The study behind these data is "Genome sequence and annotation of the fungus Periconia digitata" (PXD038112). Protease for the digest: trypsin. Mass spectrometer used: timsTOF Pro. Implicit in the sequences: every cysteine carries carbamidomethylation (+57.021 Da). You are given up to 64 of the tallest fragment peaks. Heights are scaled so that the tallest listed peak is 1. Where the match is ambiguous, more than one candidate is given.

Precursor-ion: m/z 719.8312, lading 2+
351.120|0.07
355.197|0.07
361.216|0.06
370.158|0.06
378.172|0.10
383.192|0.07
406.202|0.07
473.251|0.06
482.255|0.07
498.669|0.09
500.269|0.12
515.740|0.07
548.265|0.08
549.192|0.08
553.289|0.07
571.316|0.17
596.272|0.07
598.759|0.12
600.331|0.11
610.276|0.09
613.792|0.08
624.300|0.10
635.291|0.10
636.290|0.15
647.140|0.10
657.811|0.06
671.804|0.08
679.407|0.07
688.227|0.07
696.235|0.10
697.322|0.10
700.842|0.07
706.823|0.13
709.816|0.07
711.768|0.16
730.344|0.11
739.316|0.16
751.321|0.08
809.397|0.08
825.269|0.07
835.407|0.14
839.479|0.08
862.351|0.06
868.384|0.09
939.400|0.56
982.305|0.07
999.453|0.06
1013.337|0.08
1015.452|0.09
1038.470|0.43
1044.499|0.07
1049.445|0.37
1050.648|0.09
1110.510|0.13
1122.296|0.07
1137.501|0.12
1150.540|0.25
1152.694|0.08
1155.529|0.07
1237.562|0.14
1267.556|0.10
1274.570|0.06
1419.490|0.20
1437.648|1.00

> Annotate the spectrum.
{"y5": 624.300, "y6 +D": 739.316, "y7 +E": 868.384, "y8 +A": 939.400, "y9 +V": 1038.470, "b5": 500.269, "b6 +A": 571.316, "b10": 1015.452, "b4-H2O": 383.192, "b5-H2O": 482.255, "b6-H2O": 553.289, "b12-H2O": 1274.570}

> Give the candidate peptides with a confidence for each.
GETIVAEDEAYNK, 99%

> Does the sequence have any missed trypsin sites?
No.

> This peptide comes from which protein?
acetyl-CoA C-acetyltransferase (PDIGIT_LOCUS3746, A0A9W4UAJ7), residues 245 to 257.